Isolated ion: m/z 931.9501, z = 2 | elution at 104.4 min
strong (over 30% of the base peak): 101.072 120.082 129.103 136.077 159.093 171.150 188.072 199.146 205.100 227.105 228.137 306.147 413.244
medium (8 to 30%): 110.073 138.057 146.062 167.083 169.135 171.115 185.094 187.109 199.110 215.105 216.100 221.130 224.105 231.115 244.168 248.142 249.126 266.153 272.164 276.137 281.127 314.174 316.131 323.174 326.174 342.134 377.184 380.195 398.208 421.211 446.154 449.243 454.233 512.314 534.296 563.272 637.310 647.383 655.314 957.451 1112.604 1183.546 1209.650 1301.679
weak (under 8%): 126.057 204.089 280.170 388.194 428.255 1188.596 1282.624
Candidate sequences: {"VVVDVSQDDPEVQFTW": 0.99}
Calculated mass: 1861.8734 Da
Error: +6.6 ppm
Bond coverage: 8 of 15
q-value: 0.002
Precursor neutral mass: 1861.886 Da
Peak labels: 205.10 (y1) | 306.15 (y2) | 199.15 (b2) | 413.24 (b4) | 512.31 (b5) | 957.45 (b9) | 1183.55 (b11) | 1282.62 (b12) | 563.27 (y4-18) | 171.15 (a2) | 314.17 (internal-VVD) | 326.17 (internal-PEV) | 342.13 (internal-DPE) | 377.18 (internal-QFT) | 446.15 (internal-SQDD) | 454.23 (internal-PEVQ) | 101.07 (immonium Q) | 120.08 (immonium F) | 159.09 (immonium W)

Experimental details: The sample was sourced from Oryctolagus sp. 'Rabbit_OD'. Recorded for this sample: material: purified SUMO-remnant antibody; treatment: cross-linked with NQTGG peptide (DSS). Digestion of the proteins employed chymotrypsin.